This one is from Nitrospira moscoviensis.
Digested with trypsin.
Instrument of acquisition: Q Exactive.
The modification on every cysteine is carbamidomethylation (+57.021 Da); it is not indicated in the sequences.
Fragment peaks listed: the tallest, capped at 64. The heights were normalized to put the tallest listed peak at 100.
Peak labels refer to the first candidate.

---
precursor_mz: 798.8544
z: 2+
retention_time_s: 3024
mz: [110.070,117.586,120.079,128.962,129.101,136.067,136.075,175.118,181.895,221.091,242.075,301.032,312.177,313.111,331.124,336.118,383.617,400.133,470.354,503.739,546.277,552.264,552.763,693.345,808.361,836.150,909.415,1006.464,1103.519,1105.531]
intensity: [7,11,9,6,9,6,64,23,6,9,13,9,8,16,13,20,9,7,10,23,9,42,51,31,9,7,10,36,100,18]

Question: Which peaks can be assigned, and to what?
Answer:
y(1): 175.118
y(2): 312.177
y(4): 546.277
y(5): 693.345
y(6): 808.361
y(7): 909.415
y(8): 1006.464
y(8)++: 503.739
y(9): 1103.519
y(9)++: 552.264
b(2): 221.091
b(3): 336.118
internal-GDSA: 331.124
imm H: 110.070
imm F: 120.079
imm Y: 136.075
y(9)++ M+1: 552.763

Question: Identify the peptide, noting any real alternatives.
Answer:
  YGDSAPPTDFSFHR: 99%